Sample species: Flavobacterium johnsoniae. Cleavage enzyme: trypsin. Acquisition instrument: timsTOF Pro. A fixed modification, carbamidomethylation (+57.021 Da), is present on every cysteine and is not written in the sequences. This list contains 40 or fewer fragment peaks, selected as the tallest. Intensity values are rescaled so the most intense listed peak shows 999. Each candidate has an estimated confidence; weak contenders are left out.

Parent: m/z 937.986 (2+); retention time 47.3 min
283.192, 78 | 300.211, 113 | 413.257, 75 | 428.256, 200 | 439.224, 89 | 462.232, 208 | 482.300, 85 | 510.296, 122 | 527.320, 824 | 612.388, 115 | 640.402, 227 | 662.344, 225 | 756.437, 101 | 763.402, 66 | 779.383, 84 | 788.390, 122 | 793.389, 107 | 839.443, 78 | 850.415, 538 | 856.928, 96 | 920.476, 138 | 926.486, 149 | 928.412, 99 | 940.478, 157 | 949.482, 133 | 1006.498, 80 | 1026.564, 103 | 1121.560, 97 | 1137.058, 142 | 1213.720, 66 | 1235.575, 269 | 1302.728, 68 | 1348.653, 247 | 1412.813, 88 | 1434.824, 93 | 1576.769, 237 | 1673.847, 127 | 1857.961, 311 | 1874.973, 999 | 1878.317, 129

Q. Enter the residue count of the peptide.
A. 18 residues in total.

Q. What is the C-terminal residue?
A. Arginine (R).

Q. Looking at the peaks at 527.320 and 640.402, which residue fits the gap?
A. The spacing of 113.082 matches leucine or isoleucine (L/I), whose residue mass is 113.084.

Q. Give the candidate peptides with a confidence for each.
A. SLVQVIDNGVGMTVTDAR
Chance of being right: 99%

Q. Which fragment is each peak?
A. b4+ (428.256), y4+ (462.232), b5-NH3+ (510.296), b5+ (527.320), b6+ (640.402), y6+ (662.344), y15-H2O++ (779.383), y15++ (788.390), y7+ (793.389), y8+ (850.415), b9+ (926.486), y9+ (949.482), y10+ (1006.498), y12+ (1235.575), y13+ (1348.653), p+ (1874.973)